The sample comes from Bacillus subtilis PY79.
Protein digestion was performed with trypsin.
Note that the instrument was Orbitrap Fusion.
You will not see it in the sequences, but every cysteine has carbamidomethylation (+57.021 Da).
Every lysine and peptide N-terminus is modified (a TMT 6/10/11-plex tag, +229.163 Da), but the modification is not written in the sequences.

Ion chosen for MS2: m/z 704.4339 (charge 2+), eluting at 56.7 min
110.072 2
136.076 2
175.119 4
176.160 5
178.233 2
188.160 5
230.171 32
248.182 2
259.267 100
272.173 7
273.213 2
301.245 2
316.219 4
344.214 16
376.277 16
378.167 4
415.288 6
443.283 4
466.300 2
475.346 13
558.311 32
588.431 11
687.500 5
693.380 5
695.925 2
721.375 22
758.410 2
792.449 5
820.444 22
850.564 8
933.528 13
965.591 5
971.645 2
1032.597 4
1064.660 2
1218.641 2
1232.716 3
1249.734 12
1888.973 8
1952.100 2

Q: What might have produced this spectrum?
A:
- NVDYVIVK [confident]

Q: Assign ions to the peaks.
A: 136.076 Y immonium, 230.171 tag ion, 316.219 a1, 344.214 b1, 376.277 y1, 378.167 int VDY, 415.288 a2, 443.283 b2, 475.346 y2, 558.311 b3, 588.431 y3, 687.500 y4, 693.380 a4, 695.925 precursor-NH3^2+, 721.375 b4, 792.449 a5, 820.444 b5, 850.564 y5, 933.528 b6, 965.591 y6, 1032.597 b7, 1064.660 y7

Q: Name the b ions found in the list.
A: b1, b2, b3, b4, b5, b6 and b7.

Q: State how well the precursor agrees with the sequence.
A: Theory gives m/z 704.4342; the error is then -0.5 ppm.

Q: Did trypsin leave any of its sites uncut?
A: The peptide contains none.